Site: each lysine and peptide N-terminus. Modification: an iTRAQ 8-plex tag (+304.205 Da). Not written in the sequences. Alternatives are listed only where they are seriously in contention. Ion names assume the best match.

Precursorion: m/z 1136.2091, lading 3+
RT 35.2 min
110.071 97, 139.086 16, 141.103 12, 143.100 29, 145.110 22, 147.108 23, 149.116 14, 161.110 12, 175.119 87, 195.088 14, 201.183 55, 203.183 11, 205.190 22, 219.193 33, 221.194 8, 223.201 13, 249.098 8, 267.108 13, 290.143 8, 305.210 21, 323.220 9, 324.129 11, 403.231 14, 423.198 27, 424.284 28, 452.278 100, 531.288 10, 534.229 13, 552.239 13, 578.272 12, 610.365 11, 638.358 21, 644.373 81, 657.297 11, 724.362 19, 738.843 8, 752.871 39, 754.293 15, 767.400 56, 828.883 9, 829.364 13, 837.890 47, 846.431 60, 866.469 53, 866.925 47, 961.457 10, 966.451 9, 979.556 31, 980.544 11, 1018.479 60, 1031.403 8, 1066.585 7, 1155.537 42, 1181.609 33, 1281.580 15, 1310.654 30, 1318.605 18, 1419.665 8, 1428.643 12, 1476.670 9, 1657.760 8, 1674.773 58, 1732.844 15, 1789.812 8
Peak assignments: y(1) at 175.119; y(2) at 290.143; y(3) at 403.231; y(4) at 531.288; y(5) at 644.373; y(7) at 846.431; y(8) at 961.457; y(9) at 1018.479; y(10) at 1155.537; y(10)++ at 578.272; y(11) at 1318.605; y(13) at 1476.670; y(13)++ at 738.843; y(15) at 1674.773; y(15)++ at 837.890; y(16) at 1789.812; b(1) at 452.278; b(2) at 638.358; b(3) at 767.400; b(4) at 866.469; b(5) at 979.556; b(6) at 1066.585; b(7) at 1181.609; b(8) at 1310.654; b(9)++ at 724.362; b(10)++ at 752.871; b(12) at 1732.844; b(12)++ at 866.925; y(15)-NH3 at 1657.760; y(15)-H2O++ at 828.883; a(1) at 424.284; a(2) at 610.365; internal-HG at 195.088; internal-EH-H2O at 249.098; internal-EH at 267.108; internal-EHG at 324.129; internal-HGID at 423.198; internal-PTGTYH at 657.297; Imm-H at 110.071; whole tag at 305.210
First choice: FWEVISDEHGIDPTGTYHGDSDLQLDR
Estimated confidence: confident
Formula: C143[13C]7H220N39[15N]O51 | Calculated mass: 3405.6056 Da | Precursor error: -0.0 ppm | Matched intensity: 76% | Precursor neutral mass: 3405.605 Da

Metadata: Organism: Acanthochromis polyacanthus. Conditions of this sample: material: whole brain; time: juvenile, 5 weeks old; extract: protein, tryptic peptides, SCX fractionated; mixed channels: control and elevated CO2 (short-term, long-term, inter-generational) for sensitive and tolerant parental phenotypes. The proteins underwent trypsin digestion. Tandem mass spectra were obtained on Q Exactive HF.